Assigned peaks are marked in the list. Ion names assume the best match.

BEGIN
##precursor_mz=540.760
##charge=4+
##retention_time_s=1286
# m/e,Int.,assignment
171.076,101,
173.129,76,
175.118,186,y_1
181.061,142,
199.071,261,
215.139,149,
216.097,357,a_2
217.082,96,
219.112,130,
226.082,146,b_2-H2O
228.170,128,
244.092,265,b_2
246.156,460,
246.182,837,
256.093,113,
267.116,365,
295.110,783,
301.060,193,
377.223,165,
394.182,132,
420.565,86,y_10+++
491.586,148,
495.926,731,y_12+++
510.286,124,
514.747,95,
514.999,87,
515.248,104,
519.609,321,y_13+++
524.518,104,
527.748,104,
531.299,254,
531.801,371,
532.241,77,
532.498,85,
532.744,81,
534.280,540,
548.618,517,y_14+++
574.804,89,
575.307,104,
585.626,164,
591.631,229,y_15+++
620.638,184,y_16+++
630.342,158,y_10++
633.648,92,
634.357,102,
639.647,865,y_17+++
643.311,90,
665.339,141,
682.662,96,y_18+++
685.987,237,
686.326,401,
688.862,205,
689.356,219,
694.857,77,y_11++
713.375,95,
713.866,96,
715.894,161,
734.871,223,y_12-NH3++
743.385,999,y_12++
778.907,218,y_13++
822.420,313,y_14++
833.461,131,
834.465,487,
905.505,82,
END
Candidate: NEGSESAPEGQAQQRRPYR - near certain
Mods: none | Chemical formula: C87H138N32O33 | Calculated mass: 2159.0104 Da | Cleavages seen: 10 of 18 | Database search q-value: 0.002 | Protein's organism: Mus musculus | Observed mass: 2159.011 Da

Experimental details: The sample was taken from Mus musculus. The sample: strain: NRAS-mutated mouse melanoma cells; material: cultured melanoma cells; medium: HAM F-12 with 10% fetal bovine serum; extract: anti-ARAF immunoprecipitation, on-bead tryptic digest. For digestion, trypsin was used. Tandem mass spectra were obtained on Q Exactive HF-X by means of HCD fragmentation.